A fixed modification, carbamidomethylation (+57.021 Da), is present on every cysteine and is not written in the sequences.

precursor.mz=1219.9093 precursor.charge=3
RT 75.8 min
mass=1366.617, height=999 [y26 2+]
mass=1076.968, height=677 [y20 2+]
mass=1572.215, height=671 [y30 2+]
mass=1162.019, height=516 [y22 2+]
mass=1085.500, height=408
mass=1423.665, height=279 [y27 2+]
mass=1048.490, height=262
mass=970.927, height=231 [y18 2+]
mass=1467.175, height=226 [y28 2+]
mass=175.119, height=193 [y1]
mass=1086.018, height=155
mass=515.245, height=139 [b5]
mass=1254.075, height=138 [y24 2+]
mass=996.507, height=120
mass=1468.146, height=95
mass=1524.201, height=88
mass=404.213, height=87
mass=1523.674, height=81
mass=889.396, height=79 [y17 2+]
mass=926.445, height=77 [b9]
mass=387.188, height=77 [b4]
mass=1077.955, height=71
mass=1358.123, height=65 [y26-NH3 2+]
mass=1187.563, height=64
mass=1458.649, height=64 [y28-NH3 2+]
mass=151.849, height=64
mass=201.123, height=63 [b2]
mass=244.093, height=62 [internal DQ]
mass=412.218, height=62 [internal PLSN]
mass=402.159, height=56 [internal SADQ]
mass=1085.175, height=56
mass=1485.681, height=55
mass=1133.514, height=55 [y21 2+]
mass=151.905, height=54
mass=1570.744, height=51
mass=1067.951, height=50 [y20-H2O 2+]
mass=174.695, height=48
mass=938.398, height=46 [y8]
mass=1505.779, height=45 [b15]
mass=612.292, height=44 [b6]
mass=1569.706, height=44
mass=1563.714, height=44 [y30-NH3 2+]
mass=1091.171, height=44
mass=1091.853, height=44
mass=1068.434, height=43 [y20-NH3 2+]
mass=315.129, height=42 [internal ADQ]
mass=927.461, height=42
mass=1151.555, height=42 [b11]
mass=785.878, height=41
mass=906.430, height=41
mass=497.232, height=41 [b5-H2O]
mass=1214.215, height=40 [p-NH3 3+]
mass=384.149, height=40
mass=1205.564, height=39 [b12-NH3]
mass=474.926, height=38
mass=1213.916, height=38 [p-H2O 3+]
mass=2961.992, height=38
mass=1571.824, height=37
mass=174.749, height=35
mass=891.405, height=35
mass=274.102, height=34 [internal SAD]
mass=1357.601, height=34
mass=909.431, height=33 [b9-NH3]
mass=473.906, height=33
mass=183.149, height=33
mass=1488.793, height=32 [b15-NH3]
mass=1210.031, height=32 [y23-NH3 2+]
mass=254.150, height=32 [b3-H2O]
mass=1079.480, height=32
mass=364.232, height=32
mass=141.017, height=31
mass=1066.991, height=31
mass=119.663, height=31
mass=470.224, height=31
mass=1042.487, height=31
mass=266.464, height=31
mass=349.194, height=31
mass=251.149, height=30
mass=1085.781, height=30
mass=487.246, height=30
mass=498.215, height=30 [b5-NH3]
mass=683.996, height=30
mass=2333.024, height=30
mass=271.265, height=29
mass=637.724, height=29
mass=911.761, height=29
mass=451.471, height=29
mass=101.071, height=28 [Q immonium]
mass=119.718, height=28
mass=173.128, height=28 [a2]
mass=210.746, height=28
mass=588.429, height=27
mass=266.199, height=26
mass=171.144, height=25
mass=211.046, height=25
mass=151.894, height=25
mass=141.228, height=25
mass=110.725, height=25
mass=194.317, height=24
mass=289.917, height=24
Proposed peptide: LSADQPLSNPQALGLPDYGGNAGRPTESHYSSSDR
Match confidence: highly likely
Modifications: none | Theoretical neutral mass: 3656.7091 Da | Precursor error: -0.8 ppm | Intensity explained: 63% | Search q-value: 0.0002 | Stretches of unproven order: L1-S2, A3-D4, P10-Q11, A12-L13, P16-D17, G19-E27, S28-D34

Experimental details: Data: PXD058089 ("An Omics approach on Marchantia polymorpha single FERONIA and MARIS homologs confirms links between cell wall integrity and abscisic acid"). The sample originates from Marchantia polymorpha. Recorded for this sample: run type: fraction series; material: thallus with rhizoids; pooled conditions: Tak-1, Tak-2, Mpfer-1, Mpmri-1; extract: strong cation exchange fractionation; fraction: SCX fraction 8. Digestion was done with trypsin. Mass spectrometer Q Exactive Plus, fragmentation HCD.